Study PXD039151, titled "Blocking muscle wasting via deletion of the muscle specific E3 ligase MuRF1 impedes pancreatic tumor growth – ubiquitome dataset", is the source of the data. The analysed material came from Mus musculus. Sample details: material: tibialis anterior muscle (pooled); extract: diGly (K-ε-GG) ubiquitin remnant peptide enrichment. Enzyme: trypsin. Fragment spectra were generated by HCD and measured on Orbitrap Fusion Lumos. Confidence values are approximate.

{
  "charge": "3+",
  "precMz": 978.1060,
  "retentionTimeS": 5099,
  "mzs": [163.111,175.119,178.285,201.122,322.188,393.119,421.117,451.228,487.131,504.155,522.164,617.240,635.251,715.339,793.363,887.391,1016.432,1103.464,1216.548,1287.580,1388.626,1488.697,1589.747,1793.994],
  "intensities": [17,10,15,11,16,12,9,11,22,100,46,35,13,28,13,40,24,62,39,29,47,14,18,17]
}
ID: C[Carbamidomethyl]N[Ammonia-loss]YTIVSDNFFTVTALSEGDTYEFR (70%)
Peak assignments: 504.155 -> b4-H2O, 1103.464 -> y9, 1388.626 -> y12, 522.164 -> b4, 887.391 -> y7, 1216.548 -> y10, 617.240 -> b5-H2O, 1287.580 -> y11, 715.339 -> y5, 1016.432 -> y8, 322.188 -> y2, 635.251 -> b5, 393.119 -> a3, 201.122 -> internal TV, 451.228 -> y3, 175.119 -> y1, 421.117 -> b3